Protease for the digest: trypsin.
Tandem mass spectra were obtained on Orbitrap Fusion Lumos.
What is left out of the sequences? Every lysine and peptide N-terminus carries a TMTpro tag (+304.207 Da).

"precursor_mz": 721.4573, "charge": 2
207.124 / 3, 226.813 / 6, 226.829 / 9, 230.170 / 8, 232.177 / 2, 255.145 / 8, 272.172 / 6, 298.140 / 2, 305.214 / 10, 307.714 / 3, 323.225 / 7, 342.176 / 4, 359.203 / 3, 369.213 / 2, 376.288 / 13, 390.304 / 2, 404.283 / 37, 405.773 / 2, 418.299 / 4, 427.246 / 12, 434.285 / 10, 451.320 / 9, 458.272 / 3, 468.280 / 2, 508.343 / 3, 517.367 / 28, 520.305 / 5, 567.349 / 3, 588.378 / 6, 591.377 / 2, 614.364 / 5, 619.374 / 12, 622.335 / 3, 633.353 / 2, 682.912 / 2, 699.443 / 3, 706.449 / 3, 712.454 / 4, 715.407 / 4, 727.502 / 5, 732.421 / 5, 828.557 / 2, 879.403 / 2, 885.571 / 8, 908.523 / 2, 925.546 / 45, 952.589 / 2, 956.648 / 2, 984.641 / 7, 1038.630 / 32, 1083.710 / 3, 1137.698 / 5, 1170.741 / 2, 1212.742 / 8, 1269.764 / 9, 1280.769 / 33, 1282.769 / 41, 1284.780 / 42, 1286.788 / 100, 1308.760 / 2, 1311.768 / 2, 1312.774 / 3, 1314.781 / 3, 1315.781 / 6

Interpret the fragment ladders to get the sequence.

The neutral mass calculated from the precursor m/z 721.4573 and charge 2+ is 1440.900 Da.

Reading from the C-terminal end, the y series starts at water plus a proton (19.018):
y2 272.172: +253.154 = perhaps P + R (order unknown)
y3 359.203: +87.031 = S
y4 458.272: +99.069 = V
y ion 614.364: +156.092 = perhaps R, or G + V (order unknown)
y ion 715.407: +101.043 = T
y ion 925.546: +210.139 = perhaps L/I + P (order unknown)
y ion 1038.630: +113.084 = L/I
Gap between the last y ion and the whole peptide (MH+): 403.28 = V with the terminal +304.21

b series from the N-terminal end, starting value H+ (1.007):
b1 404.283: +403.276 = V with the terminal +304.21
b2 517.367: +113.084 = L/I
b4 727.502: +210.135 = perhaps L/I + P (order unknown)
b5 828.557: +101.055 = T
b6 885.571: +57.014 = G
b7 984.641: +99.070 = V
b8 1083.710: +99.069 = V
b9 1170.741: +87.031 = S
Interval from the last b ion to the full peptide (MH+ less H2O): 253.16 = perhaps P + R (order unknown)

These steps get as far as VL<gap 210.135>TGVVS<gap 253.154>, leaving the gaps open. I and L are not distinguished.

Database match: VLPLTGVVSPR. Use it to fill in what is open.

210.135 = PL (calculated 210.137)
253.154 = PR (calculated 253.154)
Its calculated mass is 1440.899 Da, and the precursor gives 1440.900.

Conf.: secure
Assignments: y9 925.546 | b1 404.283 | y10 1038.630 | b2 517.367 | a1 376.288 | cleaved tag 305.214 | y2-NH3 255.145 | b6 885.571 | b7 984.641 | y2 272.172 | b4 727.502 | y6 614.364 | y7 715.407 | y3-NH3 342.176 | precursor-H2O++ 712.454 | b8 1083.710 | y3 359.203 | int PLTGVV 567.349 | y4 458.272 | b5 828.557 | b9 1170.741 | int PLTGV 468.280 | int PLTG 369.213 | a7 956.648 | y9-NH3 908.523